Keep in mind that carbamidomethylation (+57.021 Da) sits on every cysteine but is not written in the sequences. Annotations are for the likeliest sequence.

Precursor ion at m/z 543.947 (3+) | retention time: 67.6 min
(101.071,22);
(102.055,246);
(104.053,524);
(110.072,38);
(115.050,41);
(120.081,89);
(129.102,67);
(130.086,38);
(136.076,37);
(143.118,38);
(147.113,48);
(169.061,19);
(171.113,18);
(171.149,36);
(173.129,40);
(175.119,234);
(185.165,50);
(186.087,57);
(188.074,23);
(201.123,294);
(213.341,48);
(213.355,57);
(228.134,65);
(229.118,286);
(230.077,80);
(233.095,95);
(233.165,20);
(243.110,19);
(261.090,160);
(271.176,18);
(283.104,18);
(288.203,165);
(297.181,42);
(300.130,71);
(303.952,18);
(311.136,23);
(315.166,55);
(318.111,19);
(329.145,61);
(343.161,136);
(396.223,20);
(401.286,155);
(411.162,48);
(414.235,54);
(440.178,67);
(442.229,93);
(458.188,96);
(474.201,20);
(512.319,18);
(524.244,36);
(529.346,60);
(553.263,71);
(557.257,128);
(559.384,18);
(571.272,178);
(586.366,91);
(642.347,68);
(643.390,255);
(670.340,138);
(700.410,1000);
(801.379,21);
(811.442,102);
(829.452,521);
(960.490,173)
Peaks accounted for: 175.119 is y1 +R, 288.203 is y2 +L, 401.286 is y3 +I, 529.346 is y4 +Q, 586.366 is y5 +G, 643.390 is y6 +G, 700.410 is y7 +G, 829.452 is y8 +E, 960.490 is y9 +M, 229.118 is b2 +VE, 557.257 is b6, 670.340 is b7 +I, 801.379 is b8 +M, 271.176 is y2-NH3, 512.319 is y4-NH3, 811.442 is y8-H2O, 201.123 is a2, 642.347 is a7, 115.050 is internal GG, 143.118 is internal GI-CO, 171.113 is internal GI, 186.087 is internal GQ, 228.134 is internal GGI, 230.077 is internal DGG, 233.095 is internal ME-CO, 243.110 is internal GGQ, 261.090 is internal ME, 300.130 is internal GGGQ, 318.111 is internal MEG, 329.145 is internal VDGG, 343.161 is internal DGGI, 101.071 is imm(Q), 102.055 is imm(E), 104.053 is imm(M)
Best match: VEVDGGIMEGGGQILR, probability 0.99
PTMs: none; Molecular formula: C68H116N20O24S; Theoretical neutral mass: 1628.8192 Da; Share of listed intensity explained: 79%; From protein: RNA 3'-terminal phosphate cyclase (RtcA, Q9D7H3); Protein positions: 6-21; Protein's organism: Mus musculus

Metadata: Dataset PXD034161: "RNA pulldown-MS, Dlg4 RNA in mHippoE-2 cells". Origin (species): Mus musculus. Conditions of this sample: strain: mHippoE-2; material: hippocampal cell line lysate; extract: RNA pulldown, streptavidin-agarose, biotin elution. The digesting enzyme was trypsin. Acquired on Q Exactive HF.